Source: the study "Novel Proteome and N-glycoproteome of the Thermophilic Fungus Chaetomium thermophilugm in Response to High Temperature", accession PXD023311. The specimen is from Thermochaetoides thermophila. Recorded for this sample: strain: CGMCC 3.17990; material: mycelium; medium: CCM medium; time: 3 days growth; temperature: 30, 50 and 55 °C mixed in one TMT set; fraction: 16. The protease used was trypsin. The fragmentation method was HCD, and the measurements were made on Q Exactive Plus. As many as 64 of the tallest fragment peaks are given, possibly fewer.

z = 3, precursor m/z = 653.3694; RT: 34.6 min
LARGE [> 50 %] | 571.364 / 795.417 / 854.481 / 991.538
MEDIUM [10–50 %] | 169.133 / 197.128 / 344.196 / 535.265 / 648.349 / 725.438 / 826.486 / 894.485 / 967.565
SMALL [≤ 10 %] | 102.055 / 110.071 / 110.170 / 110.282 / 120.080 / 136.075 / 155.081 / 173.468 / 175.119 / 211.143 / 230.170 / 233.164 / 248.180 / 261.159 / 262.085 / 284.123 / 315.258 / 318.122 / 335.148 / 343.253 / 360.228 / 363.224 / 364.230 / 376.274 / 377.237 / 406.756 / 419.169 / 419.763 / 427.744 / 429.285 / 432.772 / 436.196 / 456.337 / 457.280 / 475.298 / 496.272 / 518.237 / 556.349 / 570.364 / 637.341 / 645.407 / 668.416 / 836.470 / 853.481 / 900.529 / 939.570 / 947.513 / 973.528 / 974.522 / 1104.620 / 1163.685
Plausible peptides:
- [TMT6plex]-ILDPGEIPVFIVTC[Carbamidomethyl]R, probability 0.99
Formula: C87[13C]4H149N20[15N]O24S
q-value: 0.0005
From protein: Mitochondrial import inner membrane translocase subunit TIM44 (CTHT_0056450, G0SC98)
Observed mass: 1957.086 Da
Stretches of unproven order: none
Matched peaks: [(102.055, "E immonium"), (120.080, "F immonium"), (155.081, "int PG"), (169.133, "int PV-CO"), (175.119, "y1"), (197.128, "int PV"), (211.143, "int IP"), (230.170, "cleaved tag"), (233.164, "int FI-CO"), (261.159, "int FI"), (262.085, "int TC[Carbamidomethyl]"), (284.123, "int PGE"), (315.258, "a1"), (318.122, "y2-NH3"), (335.148, "y2"), (343.253, "b1"), (344.196, "int PVF"), (360.228, "int VFI"), (419.169, "y3-NH3"), (436.196, "y3"), (456.337, "b2"), (457.280, "int IPVF"), (496.272, "y8++"), (518.237, "y4-NH3"), (535.265, "y4"), (556.349, "int PVFIV"), (571.364, "b3"), (648.349, "y5"), (668.416, "b4"), (725.438, "b5"), (795.417, "y6"), (826.486, "a6"), (836.470, "b6-H2O"), (854.481, "b6"), (894.485, "y7"), (939.570, "a7"), (967.565, "b7"), (973.528, "y8-H2O"), (991.538, "y8"), (1104.620, "y9"), (1163.685, "b9")]